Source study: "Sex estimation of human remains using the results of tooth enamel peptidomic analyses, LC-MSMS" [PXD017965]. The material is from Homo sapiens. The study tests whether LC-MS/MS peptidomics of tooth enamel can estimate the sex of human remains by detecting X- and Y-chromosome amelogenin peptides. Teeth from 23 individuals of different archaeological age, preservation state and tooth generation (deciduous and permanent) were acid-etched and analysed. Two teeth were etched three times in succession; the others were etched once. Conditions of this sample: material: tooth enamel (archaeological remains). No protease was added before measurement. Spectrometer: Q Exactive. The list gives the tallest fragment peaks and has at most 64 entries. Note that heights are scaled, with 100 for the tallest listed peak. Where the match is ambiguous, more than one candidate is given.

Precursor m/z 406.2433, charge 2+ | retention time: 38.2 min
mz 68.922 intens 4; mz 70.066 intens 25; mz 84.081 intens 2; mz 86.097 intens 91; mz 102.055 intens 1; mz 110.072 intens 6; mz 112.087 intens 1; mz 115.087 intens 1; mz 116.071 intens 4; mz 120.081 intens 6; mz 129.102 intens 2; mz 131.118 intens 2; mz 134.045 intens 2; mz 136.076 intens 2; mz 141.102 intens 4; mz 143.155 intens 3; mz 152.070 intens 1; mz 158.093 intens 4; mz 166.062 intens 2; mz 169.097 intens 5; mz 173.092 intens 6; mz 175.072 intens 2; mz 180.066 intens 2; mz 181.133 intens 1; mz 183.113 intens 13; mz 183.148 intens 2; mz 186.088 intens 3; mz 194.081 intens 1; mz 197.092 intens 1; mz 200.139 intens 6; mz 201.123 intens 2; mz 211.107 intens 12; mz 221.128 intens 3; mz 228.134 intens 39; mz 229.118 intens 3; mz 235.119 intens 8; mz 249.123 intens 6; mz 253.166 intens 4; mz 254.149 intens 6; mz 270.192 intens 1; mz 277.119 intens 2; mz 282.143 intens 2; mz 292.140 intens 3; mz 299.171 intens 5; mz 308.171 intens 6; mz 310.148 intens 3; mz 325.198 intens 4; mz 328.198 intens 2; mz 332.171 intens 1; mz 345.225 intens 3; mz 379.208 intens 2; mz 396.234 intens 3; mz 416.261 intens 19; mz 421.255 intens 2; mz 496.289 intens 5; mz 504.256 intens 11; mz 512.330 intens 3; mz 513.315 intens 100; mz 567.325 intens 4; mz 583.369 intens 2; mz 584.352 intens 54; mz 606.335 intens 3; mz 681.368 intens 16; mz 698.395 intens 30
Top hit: LNAPARLG
Conf.: 99%
Molecular formula: C35H62N12O10 | Calculated mass: 810.4712 Da | Matched intensity: 77% | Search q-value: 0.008 | Protein's organism: Homo sapiens | Precursor neutral mass: 810.472 Da | Residues whose order the peaks leave open: R6-G8
Fragment annotation: 513.32 y5+ | 86.10 imm. L/I | 584.35 y6+ | 228.13 b2+ | 698.40 y7+ | 70.07 imm. P | 416.26 y4+ | 681.37 y7-NH3+ | 211.11 b2-NH3+ | 200.14 a2+ | 169.10 AP internal | 299.17 b3+ | 496.29 y5-NH3+ | 325.20 PAR internal | 158.09 NA-CO internal | 141.10 AP-CO internal | 567.33 y6-NH3+ | 345.23 y3+ | 606.34 b6-NH3+ | 396.23 APAR internal | 186.09 NA internal | 328.20 y3-NH3+ | 282.14 b3-NH3+ | 112.09 imm. R-NH3 | 270.19 RL internal